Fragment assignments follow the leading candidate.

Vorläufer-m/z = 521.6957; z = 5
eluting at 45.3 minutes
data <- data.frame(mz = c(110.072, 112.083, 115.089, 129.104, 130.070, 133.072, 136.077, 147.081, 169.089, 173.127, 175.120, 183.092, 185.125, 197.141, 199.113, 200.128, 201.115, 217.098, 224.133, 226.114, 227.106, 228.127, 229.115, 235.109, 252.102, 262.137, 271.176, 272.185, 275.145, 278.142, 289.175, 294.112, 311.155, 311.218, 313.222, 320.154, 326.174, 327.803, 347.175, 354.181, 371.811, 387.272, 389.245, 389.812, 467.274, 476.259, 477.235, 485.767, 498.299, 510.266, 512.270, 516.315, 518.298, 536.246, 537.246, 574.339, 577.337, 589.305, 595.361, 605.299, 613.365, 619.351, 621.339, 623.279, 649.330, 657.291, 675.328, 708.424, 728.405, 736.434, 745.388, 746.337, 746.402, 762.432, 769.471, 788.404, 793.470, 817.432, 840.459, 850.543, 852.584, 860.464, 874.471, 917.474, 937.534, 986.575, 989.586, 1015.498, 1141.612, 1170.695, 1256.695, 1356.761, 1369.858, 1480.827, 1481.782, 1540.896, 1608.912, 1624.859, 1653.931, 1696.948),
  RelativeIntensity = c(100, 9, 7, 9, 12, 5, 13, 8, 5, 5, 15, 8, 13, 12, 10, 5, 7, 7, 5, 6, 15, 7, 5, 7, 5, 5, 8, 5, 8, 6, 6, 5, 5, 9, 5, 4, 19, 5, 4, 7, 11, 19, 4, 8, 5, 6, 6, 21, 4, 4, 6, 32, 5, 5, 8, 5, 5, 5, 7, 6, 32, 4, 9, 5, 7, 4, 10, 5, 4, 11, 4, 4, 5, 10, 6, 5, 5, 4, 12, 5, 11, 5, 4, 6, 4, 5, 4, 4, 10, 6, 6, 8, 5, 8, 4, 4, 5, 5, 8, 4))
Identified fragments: y1 (175.120) | y3 (387.272) | y4 (516.315) | y5 (613.365) | y8^2+ (476.259) | y19^3+ (762.432) | b12 (1540.896) | b13 (1653.931) | y2-17 (271.176) | y4-18 (498.299) | y5-18 (595.361) | b5-17 (675.328) | b6-17 (788.404) | b9-17 (1170.695) | prec-17^5+ (518.298) | int. PEV (326.174) | int. YRES (536.246) | immonium H (110.072) | immonium Y (136.077)
Best match: RYRESIILRPQQISNHPEVIR
Confidence in the match: 0.90
PTMs: none | Matched intensity: 37% | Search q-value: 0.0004 | Protein match: Acetyl-CoA hydrolase (Cgl2569, Q8NMK4) | Residues: 342-362 | Protein's organism: Corynebacterium glutamicum | Measured neutral mass: 2603.442 Da | Order taken from the database: R1-Y2, R3-Q12, S14-H16, V19-I20

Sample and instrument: The sample derives from Corynebacterium glutamicum ATCC 13032. The study examines how the soil bacterium Corynebacterium glutamicum adjusts its proteome to iron limitation during growth in glucose minimal medium. Wild-type cells were grown with regular (36 µM) or low (1 µM) iron in biological triplicates, with technical replicates, and harvested in late exponential phase. They were analysed by shotgun nanoLC-MS/MS and SWATH-MS quantification. Recorded for this sample: strain: ATCC 13032; genotype: wild type; material: cells; medium: glucose minimal medium; time: late exponential phase; treatment: regular iron; dose: 36 µM iron. The protease used was trypsin. MS used: TripleTOF 6600.